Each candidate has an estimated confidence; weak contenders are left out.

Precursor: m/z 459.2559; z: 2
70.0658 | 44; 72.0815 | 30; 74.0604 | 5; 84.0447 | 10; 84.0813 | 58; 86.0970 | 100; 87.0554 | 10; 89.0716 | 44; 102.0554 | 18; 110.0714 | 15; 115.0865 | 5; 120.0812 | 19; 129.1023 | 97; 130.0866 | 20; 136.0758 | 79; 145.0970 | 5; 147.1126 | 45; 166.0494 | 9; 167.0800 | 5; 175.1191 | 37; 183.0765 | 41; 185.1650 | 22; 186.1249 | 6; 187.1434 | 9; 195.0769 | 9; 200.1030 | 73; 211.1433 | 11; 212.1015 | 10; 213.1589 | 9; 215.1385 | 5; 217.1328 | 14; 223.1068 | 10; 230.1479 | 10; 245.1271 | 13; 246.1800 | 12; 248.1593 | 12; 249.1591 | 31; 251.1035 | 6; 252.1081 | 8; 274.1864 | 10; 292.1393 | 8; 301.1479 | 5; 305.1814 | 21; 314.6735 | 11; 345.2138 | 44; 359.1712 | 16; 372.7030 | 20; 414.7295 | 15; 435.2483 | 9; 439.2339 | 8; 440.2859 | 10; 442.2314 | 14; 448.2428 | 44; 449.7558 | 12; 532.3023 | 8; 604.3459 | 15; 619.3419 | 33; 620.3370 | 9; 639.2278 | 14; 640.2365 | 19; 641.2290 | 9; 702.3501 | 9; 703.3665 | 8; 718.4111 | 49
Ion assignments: y1 (147.1126) | y2 (248.1593) | y3 (305.1814) | y5 (532.3023) | y6 (619.3419) | y7 (718.4111) | b2 (200.1030) | y1-H2O (129.1023) | y1-NH3 (130.0866) | y2-H2O (230.1479) | y8-H2O++ (414.7295) | b2-NH3 (183.0765) | internal VSN (301.1479) | imm(V) (72.0815) | imm(T) (74.0604) | imm(Q-NH3) (84.0447) | imm(K-NH3) (84.0813) | imm(L/I) (86.0970) | imm(N) (87.0554)
Proposed sequence: AQVSNIGTK (confident, 99%)
Modifications: none
Monoisotopic mass: 916.4978 Da
Share of listed intensity explained: 46%
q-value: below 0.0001
Order taken from the database: A1-Q2, N5-I6

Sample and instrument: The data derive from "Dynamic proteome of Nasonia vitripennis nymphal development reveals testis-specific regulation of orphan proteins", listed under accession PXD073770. Sample from Nasonia vitripennis. Protein digestion was performed with trypsin. Mass spectrometer: Q Exactive HF.